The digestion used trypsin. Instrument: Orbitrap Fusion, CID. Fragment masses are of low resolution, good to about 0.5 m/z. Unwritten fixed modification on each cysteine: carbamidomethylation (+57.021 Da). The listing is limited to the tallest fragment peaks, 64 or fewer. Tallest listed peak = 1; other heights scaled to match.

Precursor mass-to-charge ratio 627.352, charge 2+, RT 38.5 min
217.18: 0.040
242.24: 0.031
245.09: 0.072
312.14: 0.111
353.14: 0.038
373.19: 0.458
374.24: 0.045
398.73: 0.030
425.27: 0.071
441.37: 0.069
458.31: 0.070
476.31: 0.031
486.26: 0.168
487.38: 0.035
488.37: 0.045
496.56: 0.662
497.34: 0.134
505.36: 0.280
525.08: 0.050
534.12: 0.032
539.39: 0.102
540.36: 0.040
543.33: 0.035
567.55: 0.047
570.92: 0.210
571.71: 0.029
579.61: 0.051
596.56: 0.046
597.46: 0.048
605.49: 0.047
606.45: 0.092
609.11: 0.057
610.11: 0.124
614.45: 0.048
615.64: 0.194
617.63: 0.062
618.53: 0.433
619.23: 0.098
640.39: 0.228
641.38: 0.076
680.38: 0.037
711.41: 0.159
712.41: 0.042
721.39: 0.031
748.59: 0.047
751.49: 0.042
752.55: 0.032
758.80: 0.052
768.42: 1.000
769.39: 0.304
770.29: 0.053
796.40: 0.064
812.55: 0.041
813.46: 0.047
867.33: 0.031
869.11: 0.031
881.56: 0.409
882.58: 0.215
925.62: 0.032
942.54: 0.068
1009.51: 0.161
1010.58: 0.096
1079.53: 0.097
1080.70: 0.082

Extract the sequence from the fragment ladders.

The precursor at m/z 627.352 with charge 2+ has a neutral mass of 1252.689 Da.

The y-ion series, read from the C-terminus, with a start of 19.018 (water plus a proton):
y2 312.14: +293.12 = maybe H + R; order not shown
y3 425.27: +113.13 = L/I
y4 539.39: +114.12 = N
y5 640.39: +101.00 = T
y6 711.41: +71.02 = A
y7 768.42: +57.01 = G
y8 881.56: +113.14 = L/I
y9 1009.51: +127.95 = K/Q
From: last y ion; to: whole peptide (MH+); difference: 244.19 = maybe D + E, or F + P, or L/I + M, or M(+15.99) + P; order not shown

b series (read from the N-terminus; start 1.007, a proton):
b2 245.09: +244.08 = maybe D + E, or F + P, or L/I + M, or M(+15.99) + P; order not shown
b3 373.19: +128.10 = K/Q
b4 486.26: +113.07 = L/I
b5 543.33: +57.07 = G
b6 614.45: +71.12 = A
b? 942.54: +328.09 = an unresolved gap
b? 1079.53: +136.99 = H
Beyond the last b ion, up to the whole peptide (MH+, less water): 156.16 = R

Partial sequence: [244.08 Da](K/Q)LGATNLHR. I and L are not distinguished.

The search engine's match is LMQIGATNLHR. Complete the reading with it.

LM accounts for the 244.08 gap (calc. 244.125).
Its calculated mass is 1252.671 Da, and the precursor gives 1252.689.

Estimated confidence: confident
Peak labels: {"a2": 217.18, "b2": 245.09, "y2": 312.14, "b3": 373.19, "b3 M+1": 374.24, "y3": 425.27, "y8++": 441.37, "a4": 458.31, "b4": 486.26, "b4 M+1": 487.38, "y9++": 505.36, "y4": 539.39, "y4 M+1": 540.36, "b5": 543.33, "y10++": 570.92, "b6": 614.45, "p-H2O++": 618.53, "y5": 640.39, "y5 M+1": 641.38, "y6": 711.41, "y6 M+1": 712.41, "y7": 768.42, "y7 M+1": 769.39, "y8": 881.56, "y8 M+1": 882.58, "b9": 942.54, "y9": 1009.51, "y9 M+1": 1010.58, "b10": 1079.53, "b10 M+1": 1080.70}